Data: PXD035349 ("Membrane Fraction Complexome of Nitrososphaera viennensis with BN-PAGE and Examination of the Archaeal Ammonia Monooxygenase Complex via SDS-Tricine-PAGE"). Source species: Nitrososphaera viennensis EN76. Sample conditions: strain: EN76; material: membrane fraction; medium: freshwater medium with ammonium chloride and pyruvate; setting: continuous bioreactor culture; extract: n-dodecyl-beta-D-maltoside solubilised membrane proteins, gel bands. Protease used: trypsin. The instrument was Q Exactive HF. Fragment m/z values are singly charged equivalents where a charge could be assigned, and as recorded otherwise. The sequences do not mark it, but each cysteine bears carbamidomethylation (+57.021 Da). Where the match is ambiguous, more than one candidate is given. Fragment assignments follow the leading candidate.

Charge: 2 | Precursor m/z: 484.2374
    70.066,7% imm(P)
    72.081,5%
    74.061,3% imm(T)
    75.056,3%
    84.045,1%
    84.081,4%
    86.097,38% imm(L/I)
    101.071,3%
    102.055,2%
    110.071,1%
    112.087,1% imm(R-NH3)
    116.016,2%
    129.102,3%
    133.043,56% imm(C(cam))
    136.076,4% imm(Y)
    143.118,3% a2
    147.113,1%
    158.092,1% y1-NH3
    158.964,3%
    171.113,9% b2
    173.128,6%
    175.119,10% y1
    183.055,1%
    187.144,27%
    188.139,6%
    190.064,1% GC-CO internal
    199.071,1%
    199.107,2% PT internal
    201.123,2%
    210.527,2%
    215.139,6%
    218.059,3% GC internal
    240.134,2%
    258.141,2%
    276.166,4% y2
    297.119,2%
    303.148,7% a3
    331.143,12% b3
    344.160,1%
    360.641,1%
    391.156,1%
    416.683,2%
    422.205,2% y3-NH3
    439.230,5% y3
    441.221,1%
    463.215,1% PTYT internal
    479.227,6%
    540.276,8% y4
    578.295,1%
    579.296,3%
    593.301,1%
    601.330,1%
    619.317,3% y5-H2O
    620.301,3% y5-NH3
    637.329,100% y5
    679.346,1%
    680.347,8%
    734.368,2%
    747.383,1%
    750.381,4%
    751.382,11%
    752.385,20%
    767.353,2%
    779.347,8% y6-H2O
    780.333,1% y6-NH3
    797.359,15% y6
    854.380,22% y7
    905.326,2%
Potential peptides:
1. LGCPTYTR (confidence 0.99)
Modifications: only the fixed ones | Calculated mass: 966.4593 Da | Error: +1.0 ppm | Explained intensity: 68% | Backbone bonds with an ion: 7 of 7 | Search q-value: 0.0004 | Protein: 50S ribosomal protein L10e (rpl10e, A0A060HGS7) | Location: 152-159 | Protein's organism: Nitrososphaera viennensis | Neutral mass: 966.460 Da